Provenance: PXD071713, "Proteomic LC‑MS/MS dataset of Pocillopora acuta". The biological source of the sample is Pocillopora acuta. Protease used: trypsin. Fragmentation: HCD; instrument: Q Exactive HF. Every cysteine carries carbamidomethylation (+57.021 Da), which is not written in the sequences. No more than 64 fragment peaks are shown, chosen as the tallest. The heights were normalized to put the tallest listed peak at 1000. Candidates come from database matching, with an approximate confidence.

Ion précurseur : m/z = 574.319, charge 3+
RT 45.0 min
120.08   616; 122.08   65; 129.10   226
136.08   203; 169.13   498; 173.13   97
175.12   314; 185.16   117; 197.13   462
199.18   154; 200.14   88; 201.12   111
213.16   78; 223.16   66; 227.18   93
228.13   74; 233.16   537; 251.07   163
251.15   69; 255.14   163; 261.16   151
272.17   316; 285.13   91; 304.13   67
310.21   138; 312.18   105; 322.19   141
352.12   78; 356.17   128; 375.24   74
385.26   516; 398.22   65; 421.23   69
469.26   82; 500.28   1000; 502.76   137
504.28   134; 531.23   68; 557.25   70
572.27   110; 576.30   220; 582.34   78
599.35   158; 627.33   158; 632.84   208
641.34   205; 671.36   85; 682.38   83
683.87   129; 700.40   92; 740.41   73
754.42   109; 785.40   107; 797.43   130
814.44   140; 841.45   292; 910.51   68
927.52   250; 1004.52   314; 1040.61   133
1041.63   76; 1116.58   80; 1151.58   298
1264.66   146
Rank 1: FIPVIFYSLHESLR
Match confidence: almost certain, 99%
Runners-up: n/a
Molecular formula: C84H125N19O20; Explained intensity: 37%; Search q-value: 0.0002; Protein match: Uncharacterized protein (PMEA_00012513, A0AAU9WVB6); Order not shown by the fragments: F1-I2, S12-L13
Peaks accounted for: immonium F (120.08) | immonium Y (136.08) | y1 (175.12) | a2 (233.16) | b2 (261.16) | internal-IPV (310.21) | y3 (375.24) | y7^2 (421.23) | y8^2 (502.76) | y4 (504.28) | y9^2 (576.30) | y10^2 (632.84) | y5 (641.34) | y11^2 (682.38) | y6 (754.42) | y7 (841.45) | y8 (1004.52) | y9 (1151.58) | y10 (1264.66)